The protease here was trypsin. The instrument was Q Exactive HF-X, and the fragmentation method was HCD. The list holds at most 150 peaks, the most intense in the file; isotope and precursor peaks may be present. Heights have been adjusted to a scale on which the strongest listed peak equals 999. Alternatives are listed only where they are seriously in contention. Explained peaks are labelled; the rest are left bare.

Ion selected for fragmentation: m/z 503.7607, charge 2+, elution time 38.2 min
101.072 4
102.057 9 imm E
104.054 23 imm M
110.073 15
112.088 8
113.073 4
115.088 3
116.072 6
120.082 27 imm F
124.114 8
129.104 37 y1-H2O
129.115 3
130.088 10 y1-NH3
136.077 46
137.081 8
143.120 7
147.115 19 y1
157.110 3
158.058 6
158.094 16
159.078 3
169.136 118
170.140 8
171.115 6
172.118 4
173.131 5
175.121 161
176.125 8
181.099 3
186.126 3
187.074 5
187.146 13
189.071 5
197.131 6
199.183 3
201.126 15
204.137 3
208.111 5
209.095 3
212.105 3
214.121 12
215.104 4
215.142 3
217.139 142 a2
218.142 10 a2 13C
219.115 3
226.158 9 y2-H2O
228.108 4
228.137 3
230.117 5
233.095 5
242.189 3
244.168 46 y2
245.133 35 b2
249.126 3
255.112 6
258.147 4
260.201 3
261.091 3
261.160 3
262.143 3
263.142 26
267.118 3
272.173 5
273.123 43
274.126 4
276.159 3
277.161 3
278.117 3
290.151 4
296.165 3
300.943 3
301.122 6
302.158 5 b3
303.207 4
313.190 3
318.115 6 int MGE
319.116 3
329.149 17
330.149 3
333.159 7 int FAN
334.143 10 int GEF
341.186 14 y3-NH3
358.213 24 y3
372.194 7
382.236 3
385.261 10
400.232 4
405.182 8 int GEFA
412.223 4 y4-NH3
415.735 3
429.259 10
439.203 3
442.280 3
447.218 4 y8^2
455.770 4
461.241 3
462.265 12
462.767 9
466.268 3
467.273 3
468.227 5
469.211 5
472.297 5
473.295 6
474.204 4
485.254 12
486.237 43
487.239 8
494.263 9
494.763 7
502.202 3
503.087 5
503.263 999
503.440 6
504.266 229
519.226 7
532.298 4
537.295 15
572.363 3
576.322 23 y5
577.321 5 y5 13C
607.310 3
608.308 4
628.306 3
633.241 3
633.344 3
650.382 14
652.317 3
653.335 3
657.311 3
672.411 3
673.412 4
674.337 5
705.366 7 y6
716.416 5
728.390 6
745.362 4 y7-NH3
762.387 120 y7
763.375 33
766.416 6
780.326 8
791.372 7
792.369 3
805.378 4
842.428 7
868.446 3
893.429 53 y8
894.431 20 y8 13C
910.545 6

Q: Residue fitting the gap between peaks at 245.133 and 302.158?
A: The difference is 57.025, which corresponds to glycine (G), residue mass 57.021.

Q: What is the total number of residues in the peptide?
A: Length: 9 residues.

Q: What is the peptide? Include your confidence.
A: IMGEFANPK, 99%

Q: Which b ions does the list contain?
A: b2 and b3.

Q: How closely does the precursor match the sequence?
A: m/z calculated: 503.7550. Resulting error: +11.4 ppm.

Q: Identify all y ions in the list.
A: y1, y2, y3, y5, y6, y7 and y8.